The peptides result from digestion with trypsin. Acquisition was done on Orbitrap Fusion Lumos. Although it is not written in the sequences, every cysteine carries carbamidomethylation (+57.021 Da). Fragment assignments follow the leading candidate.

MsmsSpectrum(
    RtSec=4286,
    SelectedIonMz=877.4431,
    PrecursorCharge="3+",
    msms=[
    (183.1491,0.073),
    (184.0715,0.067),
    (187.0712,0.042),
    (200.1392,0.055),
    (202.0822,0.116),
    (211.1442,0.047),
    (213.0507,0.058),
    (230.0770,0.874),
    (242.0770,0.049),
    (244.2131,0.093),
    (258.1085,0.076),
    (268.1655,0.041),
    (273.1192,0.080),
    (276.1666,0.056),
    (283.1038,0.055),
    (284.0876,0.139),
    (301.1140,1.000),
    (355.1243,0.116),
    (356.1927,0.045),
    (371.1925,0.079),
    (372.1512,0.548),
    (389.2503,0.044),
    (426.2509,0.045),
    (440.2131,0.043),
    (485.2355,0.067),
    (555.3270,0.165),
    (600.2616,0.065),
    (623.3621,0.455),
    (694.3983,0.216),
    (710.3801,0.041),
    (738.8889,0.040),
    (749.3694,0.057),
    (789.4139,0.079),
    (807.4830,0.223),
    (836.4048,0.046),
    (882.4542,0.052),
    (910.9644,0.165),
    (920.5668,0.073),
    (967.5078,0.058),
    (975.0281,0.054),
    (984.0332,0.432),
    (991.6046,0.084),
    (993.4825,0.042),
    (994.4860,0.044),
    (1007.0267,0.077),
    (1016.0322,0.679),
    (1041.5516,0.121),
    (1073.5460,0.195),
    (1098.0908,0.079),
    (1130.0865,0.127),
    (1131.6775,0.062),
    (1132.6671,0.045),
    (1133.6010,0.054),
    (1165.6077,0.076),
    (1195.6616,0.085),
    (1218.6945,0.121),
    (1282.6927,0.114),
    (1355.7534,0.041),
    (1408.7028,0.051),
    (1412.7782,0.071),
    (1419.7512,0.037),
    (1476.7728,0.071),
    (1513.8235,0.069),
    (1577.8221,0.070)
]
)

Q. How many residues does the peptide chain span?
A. It has 25 residues.

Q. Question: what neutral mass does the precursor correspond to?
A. The expression (m/z − 1.00728) × 3 evaluates to 2629.307 Da.

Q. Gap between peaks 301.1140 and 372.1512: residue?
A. A residue mass of 71.0371, that of alanine (A), matches the observed gap of 71.0372.

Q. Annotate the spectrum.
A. y2 = 276.1666; y3 = 389.2503; y5 = 623.3621; y6 = 694.3983; y7 = 807.4830; y8 = 920.5668; y9 = 991.6046; y11 = 1195.6616; y12 = 1282.6927; y13 = 1419.7512; y13^2 = 710.3801; y14 = 1476.7728; y14^2 = 738.8889; y15 = 1577.8221; y15^2 = 789.4139; y16^2 = 882.4542; y17^2 = 910.9644; y18^2 = 967.5078; y19^2 = 1016.0322; y20^2 = 1073.5460; y21^2 = 1130.0865; y22^2 = 1165.6077; b2 = 230.0770; b3 = 301.1140; b4 = 372.1512; b5 = 485.2355; b6 = 600.2616; y12-CH4SO = 1218.6945; y13-CH4SO = 1355.7534; y14-CH4SO = 1412.7782; y15-CH4SO = 1513.8235; y19-CH4SO^2 = 984.0332; y19-H2O^2 = 1007.0267; y20-CH4SO^2 = 1041.5516; y21-CH4SO^2 = 1098.0908; y22-CH4SO^2 = 1133.6010; b2-NH3 = 213.0507; b3-H2O = 283.1038; b3-NH3 = 284.0876; b4-NH3 = 355.1243; a2 = 202.0822; a3 = 273.1192; int(PL-CO) = 183.1491; int(DA) = 187.0712; int(PL) = 211.1442; int(DAA) = 258.1085; int(PLG) = 268.1655; int(DAAL) = 371.1925

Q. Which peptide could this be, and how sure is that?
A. NDAALDPLGWTGHSGM(ox)AILAPHLTR
Est. probability: 99%

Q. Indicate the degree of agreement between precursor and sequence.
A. The m/z should be 877.4430 in theory, so the error is +0.1 ppm.

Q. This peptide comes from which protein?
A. PPi-type phosphoenolpyruvate carboxykinase 1 (PEPCK1, C4LY96), residues 248 to 272 (other genes whose proteins hold it: 2).